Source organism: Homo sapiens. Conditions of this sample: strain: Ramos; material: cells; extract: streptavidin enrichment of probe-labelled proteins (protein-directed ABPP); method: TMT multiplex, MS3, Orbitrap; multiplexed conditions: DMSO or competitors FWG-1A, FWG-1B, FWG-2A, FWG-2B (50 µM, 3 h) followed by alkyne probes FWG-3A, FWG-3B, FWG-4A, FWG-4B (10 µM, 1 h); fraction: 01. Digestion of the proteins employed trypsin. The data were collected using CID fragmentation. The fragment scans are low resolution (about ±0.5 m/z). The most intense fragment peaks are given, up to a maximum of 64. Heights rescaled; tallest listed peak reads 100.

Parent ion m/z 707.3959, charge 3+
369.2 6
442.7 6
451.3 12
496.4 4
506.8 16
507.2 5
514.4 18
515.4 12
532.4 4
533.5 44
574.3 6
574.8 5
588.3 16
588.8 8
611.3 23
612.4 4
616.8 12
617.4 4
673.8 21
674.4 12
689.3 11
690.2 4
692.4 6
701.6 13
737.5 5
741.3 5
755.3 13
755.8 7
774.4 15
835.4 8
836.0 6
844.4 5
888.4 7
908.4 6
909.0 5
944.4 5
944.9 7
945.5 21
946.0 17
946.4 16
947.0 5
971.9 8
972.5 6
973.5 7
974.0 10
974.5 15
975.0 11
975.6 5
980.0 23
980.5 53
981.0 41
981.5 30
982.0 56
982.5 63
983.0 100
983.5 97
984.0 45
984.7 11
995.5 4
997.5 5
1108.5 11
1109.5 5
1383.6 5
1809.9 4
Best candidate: (tmtpro)-K(tmtpro)FQYGNYC(cam)K(tmtpro)
Reliability: firm, 99%
Next best: none
Monoisotopic mass: 2119.1706 Da
Explained intensity: 22%
Cleavages seen: 8 of 8
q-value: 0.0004
Source protein: 7SK snRNA methylphosphate capping enzyme (MEPCE, Q7L2J0)
Location: 412-420
Fragment ions:
369.2	b1^2
442.7	b2^2
451.3	y1
506.8	b3^2
588.3	b4^2
611.3	y2
612.4	y2 isotope
616.8	b5^2
673.8	b6^2
692.4	y8^2
701.6	parent-H2O^3
737.5	b1
755.3	b7^2
774.4	y3
835.4	b8^2
888.4	y4
945.5	y5
995.5	b3-NH3
1108.5	y6
1109.5	y6 isotope
1383.6	y8